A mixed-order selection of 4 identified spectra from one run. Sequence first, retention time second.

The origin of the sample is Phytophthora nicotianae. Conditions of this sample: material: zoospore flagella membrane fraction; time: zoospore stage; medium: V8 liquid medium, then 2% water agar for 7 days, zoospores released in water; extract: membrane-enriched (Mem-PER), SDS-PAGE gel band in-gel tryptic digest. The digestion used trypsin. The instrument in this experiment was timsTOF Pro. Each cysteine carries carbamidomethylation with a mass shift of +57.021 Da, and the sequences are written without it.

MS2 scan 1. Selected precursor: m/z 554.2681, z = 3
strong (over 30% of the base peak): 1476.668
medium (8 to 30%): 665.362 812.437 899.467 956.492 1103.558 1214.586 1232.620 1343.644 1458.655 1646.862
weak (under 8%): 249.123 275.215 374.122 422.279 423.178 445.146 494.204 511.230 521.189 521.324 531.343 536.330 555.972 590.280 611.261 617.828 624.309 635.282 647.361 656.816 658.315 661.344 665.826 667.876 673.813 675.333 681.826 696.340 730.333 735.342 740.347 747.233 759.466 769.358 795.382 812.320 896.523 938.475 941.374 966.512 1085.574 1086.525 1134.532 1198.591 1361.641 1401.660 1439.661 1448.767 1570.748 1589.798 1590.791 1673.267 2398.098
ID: AIDQ[Deamidated]EFGSFENFKK (confident)
Interpreted peaks: 374.12 is int. DQ[Deamidated]E, 422.28 is y3, 521.19 is int. DQ[Deamidated]EF, 536.33 is y4, 647.36 is y5-H2O, 665.36 is y5, 730.33 is y12-NH3^2, 795.38 is y13^2, 812.44 is y6, 899.47 is y7, 938.48 is y8-H2O, 956.49 is y8, 1086.53 is y9-NH3, 1103.56 is y9, 1214.59 is y10-H2O, 1232.62 is y10, 1343.64 is y11-H2O, 1361.64 is y11, 1458.66 is y12-H2O, 1476.67 is y12
tR = 27.6 min

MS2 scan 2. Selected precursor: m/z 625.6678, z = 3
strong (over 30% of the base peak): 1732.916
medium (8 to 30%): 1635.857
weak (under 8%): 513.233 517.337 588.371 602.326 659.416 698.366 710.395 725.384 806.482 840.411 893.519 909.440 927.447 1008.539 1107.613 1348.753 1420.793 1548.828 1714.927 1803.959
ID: AAPSEAGALVDSFAAELKK (confident)
Interpreted peaks: 513.23 is int. PSEAGA, 517.34 is y4, 588.37 is y5, 602.33 is y11-NH3^2, 659.42 is y6, 710.40 is y14^2, 806.48 is y7, 893.52 is y8, 1008.54 is y9, 1107.61 is y10, 1348.75 is y13, 1548.83 is y15, 1635.86 is y16, 1714.93 is y17-H2O, 1732.92 is y17, 1803.96 is y18
tR = 33.7 min

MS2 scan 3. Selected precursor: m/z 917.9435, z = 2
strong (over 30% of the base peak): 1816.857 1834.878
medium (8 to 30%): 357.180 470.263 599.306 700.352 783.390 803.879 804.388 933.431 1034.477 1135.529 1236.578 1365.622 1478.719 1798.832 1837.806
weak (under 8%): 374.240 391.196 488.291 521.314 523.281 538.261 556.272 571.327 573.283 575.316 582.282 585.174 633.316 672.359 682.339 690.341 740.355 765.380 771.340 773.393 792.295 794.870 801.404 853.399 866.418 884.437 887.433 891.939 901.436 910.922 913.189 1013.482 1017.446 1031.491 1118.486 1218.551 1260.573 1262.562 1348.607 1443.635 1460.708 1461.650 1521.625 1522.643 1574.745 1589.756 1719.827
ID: N[Deamidated]LQIETTTENDSNINK (confident)
Interpreted peaks: 357.18 is b3, 374.24 is y3, 470.26 is b4, 488.29 is y4, 575.32 is y5, 582.28 is b5-NH3, 599.31 is b5, 672.36 is a6, 682.34 is b6-H2O, 690.34 is y6, 700.35 is b6, 783.39 is b7-H2O, 794.87 is y14-H2O^2, 801.40 is b7, 803.88 is y14^2, 804.39 is y7, 884.44 is b8-H2O, 933.43 is y8, 1013.48 is b9-H2O, 1017.45 is y9-NH3, 1031.49 is b9, 1034.48 is y9, 1118.49 is y10-NH3, 1135.53 is y10, 1218.55 is y11-H2O, 1236.58 is y11, 1260.57 is b11, 1348.61 is y12-NH3, 1365.62 is y12, 1443.64 is b13-H2O, 1460.71 is y13-H2O, 1461.65 is b13, 1478.72 is y13, 1574.75 is b14, 1589.76 is y14-NH3, 1719.83 is y15, 1834.88 is parent
tR = 20.8 min

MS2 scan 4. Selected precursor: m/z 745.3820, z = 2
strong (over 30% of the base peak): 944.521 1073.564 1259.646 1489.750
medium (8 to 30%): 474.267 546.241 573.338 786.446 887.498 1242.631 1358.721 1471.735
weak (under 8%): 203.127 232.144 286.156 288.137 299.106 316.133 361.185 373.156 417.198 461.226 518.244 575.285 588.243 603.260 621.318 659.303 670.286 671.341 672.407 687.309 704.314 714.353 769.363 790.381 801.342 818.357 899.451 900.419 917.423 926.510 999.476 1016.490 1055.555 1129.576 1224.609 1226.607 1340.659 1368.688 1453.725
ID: MVWEGTNVVLEGR (confident)
Interpreted peaks: 232.14 is y2, 286.16 is int. VW, 288.14 is int. WE-CO, 316.13 is int. WE, 361.19 is y3, 417.20 is b3, 474.27 is y4, 518.24 is a4, 546.24 is b4, 573.34 is y5, 603.26 is b5, 621.32 is y11-H2O^2, 671.34 is y12-NH3^2, 672.41 is y6, 704.31 is b6, 786.45 is y7, 818.36 is b7, 887.50 is y8, 917.42 is b8, 926.51 is y9-H2O, 944.52 is y9, 1016.49 is b9, 1055.56 is y10-H2O, 1073.56 is y10, 1129.58 is b10, 1259.65 is y11, 1358.72 is y12, 1489.75 is parent
tR = 30.4 min